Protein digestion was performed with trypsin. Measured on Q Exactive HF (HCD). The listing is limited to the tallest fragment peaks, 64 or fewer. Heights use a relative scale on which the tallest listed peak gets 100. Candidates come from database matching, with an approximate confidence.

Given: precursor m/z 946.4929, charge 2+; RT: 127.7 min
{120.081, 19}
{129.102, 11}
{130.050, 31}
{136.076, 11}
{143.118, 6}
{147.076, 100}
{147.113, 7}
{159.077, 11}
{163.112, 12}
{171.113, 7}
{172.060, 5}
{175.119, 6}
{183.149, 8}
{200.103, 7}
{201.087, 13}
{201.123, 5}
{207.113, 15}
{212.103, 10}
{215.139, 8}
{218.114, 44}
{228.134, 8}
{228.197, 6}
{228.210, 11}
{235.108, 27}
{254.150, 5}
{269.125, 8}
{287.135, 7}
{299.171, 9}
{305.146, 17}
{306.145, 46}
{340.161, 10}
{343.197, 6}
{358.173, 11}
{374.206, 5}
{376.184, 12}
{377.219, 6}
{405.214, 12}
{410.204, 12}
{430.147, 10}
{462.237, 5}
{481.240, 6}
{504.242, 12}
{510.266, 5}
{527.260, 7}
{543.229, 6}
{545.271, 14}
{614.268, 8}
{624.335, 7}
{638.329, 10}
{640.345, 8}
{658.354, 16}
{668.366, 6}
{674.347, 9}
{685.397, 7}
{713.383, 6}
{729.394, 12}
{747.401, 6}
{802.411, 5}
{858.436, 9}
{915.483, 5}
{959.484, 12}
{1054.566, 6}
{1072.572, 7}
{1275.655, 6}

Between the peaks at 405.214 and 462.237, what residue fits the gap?
Here the gap is 57.023, a match for glycine (G) with its residue mass of 57.021.

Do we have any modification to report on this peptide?
No, nothing to report.

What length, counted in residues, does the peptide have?
Its length is 20 residues.

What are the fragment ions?
147.076  y1
218.114  y2
305.146  y3
376.184  y4
504.242  y6
674.347  y8
802.411  y9
915.483  y10
235.108  b2
306.145  b3
405.214  b4
462.237  b5
747.401  b8
1275.655  b13
130.050  y1-NH3
200.103  y2-H2O
201.087  y2-NH3
287.135  y3-H2O
358.173  y4-H2O
545.271  b6-H2O
658.354  b7-H2O
729.394  b8-H2O
858.436  b9-H2O
959.484  b10-H2O
1072.572  b11-H2O
207.113  a2
377.219  a4
143.118  internal AV-CO
159.077  internal GT
171.113  internal AV
215.139  internal TL
228.134  internal AVG
299.171  internal IQG
343.197  internal TIQ
120.081  immonium F

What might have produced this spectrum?
SFAVGTLAETIQGLGAASAQ (confidence 0.99)

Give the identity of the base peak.
The signal at m/z 147.076 corresponds to y1, namely the last residue (Q), charge 1+.